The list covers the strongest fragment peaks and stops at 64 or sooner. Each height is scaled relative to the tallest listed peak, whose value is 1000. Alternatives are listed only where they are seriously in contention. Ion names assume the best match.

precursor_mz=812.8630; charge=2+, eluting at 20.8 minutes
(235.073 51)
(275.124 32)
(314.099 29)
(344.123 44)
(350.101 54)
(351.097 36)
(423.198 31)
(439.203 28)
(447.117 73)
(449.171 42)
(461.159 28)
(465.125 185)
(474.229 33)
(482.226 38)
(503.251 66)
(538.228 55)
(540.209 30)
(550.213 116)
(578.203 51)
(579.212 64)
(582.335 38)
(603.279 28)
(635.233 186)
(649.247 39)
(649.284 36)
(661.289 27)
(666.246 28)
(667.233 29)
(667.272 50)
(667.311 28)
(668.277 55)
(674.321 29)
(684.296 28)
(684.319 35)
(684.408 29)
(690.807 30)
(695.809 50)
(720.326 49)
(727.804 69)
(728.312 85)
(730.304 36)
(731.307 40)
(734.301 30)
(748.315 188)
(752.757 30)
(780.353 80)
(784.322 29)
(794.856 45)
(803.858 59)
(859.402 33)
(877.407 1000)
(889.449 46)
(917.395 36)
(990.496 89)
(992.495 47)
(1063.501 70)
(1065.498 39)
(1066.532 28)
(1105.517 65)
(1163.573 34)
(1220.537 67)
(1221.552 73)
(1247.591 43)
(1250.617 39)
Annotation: 423.20 [y3 +TRM[+15.9949]], 538.23 [y4 +D], 667.27 [y5 +E], 780.35 [y6 +I], 877.41 [y7 +P], 439.20 [y7²⁺], 990.50 [y8 +I], 1105.52 [y9 +D], 1220.54 [y10 +D], 684.30 [y11²⁺ +M[+15.9949]], 727.80 [y12²⁺ +S], 635.23 [b6], 748.32 [b7 +I], 474.23 [y4-CH4SO], 859.40 [y7-H2O], 695.81 [y12-CH4SO²⁺], 684.32 [b7-CH4SO], 730.30 [b7-H2O], 720.33 [a7], 803.86 [parent-H2O²⁺], 235.07 [internal SM[+15.9949]], 350.10 [internal SM[+15.9949]D], 449.17 [internal VSM[+15.9949]D], 465.13 [internal SM[+15.9949]DD]
Assignment: AVSM[+15.9949]DDIPIEDTRM[+15.9949] - 99%
Mods: oxidation on M4 and oxidation on M14
Molecular formula: C65H109N17O27S2
Monoisotopic mass: 1623.7120 Da
Error: -0.4 ppm
Share of listed intensity explained: 60%
Cleavages seen: 10 of 13
Organism: Mus musculus
Observed mass: 1623.711 Da
Stretches of unproven order: A1-V2, T12-M14

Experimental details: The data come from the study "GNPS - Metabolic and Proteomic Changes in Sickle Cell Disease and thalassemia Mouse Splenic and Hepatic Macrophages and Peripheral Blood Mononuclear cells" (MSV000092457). The sample comes from Mus musculus. Sample conditions: material: spleen macrophages; health: beta-thalassemia; genotype: Hbbth3/+ (heterozygous beta1/beta2 globin deletion). Digested with trypsin. The experiment used timsTOF Pro 2 as its mass spectrometer.